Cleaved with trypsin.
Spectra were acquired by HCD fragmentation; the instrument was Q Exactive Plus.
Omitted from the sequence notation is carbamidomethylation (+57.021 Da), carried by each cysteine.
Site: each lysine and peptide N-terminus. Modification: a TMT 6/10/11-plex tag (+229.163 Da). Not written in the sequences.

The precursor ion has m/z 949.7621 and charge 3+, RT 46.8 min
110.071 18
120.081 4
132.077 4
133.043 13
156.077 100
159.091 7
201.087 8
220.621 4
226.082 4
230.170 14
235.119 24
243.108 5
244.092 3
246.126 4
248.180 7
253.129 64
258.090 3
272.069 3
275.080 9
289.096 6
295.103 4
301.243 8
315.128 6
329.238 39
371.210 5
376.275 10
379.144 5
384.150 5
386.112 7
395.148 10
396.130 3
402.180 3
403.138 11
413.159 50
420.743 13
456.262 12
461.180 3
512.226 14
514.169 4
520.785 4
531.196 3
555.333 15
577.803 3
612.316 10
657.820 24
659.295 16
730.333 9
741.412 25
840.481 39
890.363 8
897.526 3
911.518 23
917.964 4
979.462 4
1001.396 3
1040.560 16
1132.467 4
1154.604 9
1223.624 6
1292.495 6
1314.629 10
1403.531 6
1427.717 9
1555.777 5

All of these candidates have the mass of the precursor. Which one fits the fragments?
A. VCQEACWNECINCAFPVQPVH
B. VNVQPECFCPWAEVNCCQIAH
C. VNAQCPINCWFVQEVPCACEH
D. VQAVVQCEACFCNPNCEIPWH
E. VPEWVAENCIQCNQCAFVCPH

VPEWVAENCIQCNQCAFVCPH, candidate E. Ion matches (b and y): 2 for A, 2 for B, 3 for C, 2 for D and 19 for E.

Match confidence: 99%
Ions assigned:
110.071	immonium H
120.081	immonium F
133.043	immonium C(cam)
156.077	y1
159.091	immonium W
201.087	internal AE
226.082	internal EN-H2O
230.170	tag ion
235.119	y2-H2O
243.108	internal NQ
244.092	internal EN
253.129	y2
258.090	internal CP
275.080	internal NC
289.096	internal QC
301.243	a1
315.128	internal AEN
329.238	b1
379.144	internal CAF
395.148	y3-H2O
402.180	internal CIQ
403.138	internal QCN
413.159	y3
512.226	y4
531.196	internal QCNQ
555.333	b3
659.295	y5
730.333	y6
741.412	b4
840.481	b5
890.363	y7
911.518	b6
1001.396	y8-NH3
1040.560	b7
1132.467	y9
1154.604	b8
1292.495	y10
1314.629	b9
1403.531	y11-NH3
1427.717	b10
1555.777	b11